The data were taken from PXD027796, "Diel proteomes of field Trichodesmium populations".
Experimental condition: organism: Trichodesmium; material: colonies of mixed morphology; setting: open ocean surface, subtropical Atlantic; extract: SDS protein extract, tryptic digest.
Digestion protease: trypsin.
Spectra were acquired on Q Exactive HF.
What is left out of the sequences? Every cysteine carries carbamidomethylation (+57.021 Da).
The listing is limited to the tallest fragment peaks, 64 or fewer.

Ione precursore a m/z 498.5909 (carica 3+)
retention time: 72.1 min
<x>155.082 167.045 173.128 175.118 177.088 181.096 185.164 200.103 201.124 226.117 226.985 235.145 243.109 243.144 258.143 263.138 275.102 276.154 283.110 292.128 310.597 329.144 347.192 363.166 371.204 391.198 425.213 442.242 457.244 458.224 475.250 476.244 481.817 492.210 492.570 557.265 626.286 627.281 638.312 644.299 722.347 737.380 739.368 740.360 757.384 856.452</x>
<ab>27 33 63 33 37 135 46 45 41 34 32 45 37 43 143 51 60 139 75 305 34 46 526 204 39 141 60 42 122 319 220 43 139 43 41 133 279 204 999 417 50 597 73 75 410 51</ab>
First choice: KNQADSLVYQAEK, 0.99
Modified residues: none
Formula: C64H104N18O23
Error: -0.9 ppm
Intensity explained: 85%
Bond coverage: 10 of 12
Neutral mass: 1492.751 Da
Order taken from the database: K1-N2, E12-K13
Fragment ions: 173.128 -> internal SL-CO, 200.103 -> internal QA, 201.124 -> internal SL, 226.117 -> b2-NH3+, 235.145 -> internal VY-CO, 243.109 -> internal NQ, 243.144 -> b2+, 258.143 -> y2-H2O+, 263.138 -> internal VY, 276.154 -> y2+, 292.128 -> internal YQ, 329.144 -> internal QAE, 347.192 -> y3+, 363.166 -> internal YQA, 371.204 -> b3+, 391.198 -> internal VYQ, 425.213 -> b4-NH3+, 442.242 -> b4+, 457.244 -> y4-H2O+, 458.224 -> y4-NH3+, 475.250 -> y4+, 492.210 -> internal YQAE, 557.265 -> b5+, 626.286 -> b6-H2O+, 638.312 -> y5+, 644.299 -> b6+, 737.380 -> y6+, 739.368 -> b7-H2O+, 740.360 -> b7-NH3+, 757.384 -> b7+, 856.452 -> b8+